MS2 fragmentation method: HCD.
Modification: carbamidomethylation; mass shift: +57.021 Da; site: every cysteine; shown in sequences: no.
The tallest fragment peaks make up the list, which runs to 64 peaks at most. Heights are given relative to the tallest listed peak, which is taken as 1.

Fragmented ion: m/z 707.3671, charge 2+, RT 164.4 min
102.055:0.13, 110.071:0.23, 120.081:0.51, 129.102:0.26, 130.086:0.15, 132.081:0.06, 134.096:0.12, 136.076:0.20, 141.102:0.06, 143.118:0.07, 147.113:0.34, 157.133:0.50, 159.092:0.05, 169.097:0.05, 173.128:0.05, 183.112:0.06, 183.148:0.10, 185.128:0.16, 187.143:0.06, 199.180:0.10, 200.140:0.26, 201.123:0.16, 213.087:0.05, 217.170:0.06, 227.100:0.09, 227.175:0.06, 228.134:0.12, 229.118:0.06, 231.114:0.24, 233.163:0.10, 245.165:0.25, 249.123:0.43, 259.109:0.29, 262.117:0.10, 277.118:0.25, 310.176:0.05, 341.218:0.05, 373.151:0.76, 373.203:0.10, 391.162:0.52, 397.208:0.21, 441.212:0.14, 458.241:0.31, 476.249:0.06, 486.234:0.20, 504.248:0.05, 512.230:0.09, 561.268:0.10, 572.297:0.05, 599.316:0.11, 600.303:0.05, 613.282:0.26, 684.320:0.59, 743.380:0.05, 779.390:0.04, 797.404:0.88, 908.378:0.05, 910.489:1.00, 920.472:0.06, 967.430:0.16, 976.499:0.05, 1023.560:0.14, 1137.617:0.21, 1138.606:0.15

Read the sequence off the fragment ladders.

The precursor's neutral mass is 1412.720 Da, given m/z 707.3671 and charge 2+.

Beginning at water plus a proton (19.018), read the y ions from the C-terminus:
y1 147.113: +128.095 = K
y2 310.176: +163.063 = Y
y3 397.208: +87.032 = S
y4 512.230: +115.022 = D
y5 613.282: +101.052 = T
y6 684.320: +71.038 = A
y7 797.404: +113.084 = L/I
y8 910.489: +113.085 = L/I
y10 1137.617: +227.128 = a mass that would fit A + R, or L/I + N, or Q + V
Intact peptide (MH+) less the final y ion: 276.11 = a mass that would fit E + F

The b series goes from the N-terminus, and its starting value is a proton (1.007):
b2 277.118: +276.111 = a mass that would fit E + F
b3 391.162: +114.044 = N
b4 504.248: +113.086 = L/I

Result: <gap 276.111>NLLLATDSYK, incomplete where a mass is shown. I and L are not distinguished.

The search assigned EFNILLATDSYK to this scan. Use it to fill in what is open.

Gap 276.111 -> EF (276.111)
Peptide mass: 1412.719 Da (calculated).

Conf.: 0.99
Peak annotations: 910.489: y_8; 797.404: y_7; 373.151: b_3-H2O; 684.320: y_6; 391.162: b_3; 120.081: F immonium; 157.133: int(LA-CO); 249.123: a_2; 147.113: y_1; 259.109: b_2-H2O; 613.282: y_5; 200.140: int(NI-CO); 129.102: y_1-H2O; 277.118: b_2; 397.208: y_3; 1137.617: y_10; 136.076: Y immonium; 486.234: b_4-H2O; 185.128: int(LA); 130.086: y_1-NH3; 102.055: a_1; 228.134: int(NI); 599.316: b_5-H2O; 199.180: int(IL-CO); 262.117: int(FN); 512.230: y_4; 476.249: a_4; 227.175: int(IL); 310.176: y_2; 504.248: b_4; 341.218: int(NIL); 600.303: b_5-NH3; 779.390: y_7-H2O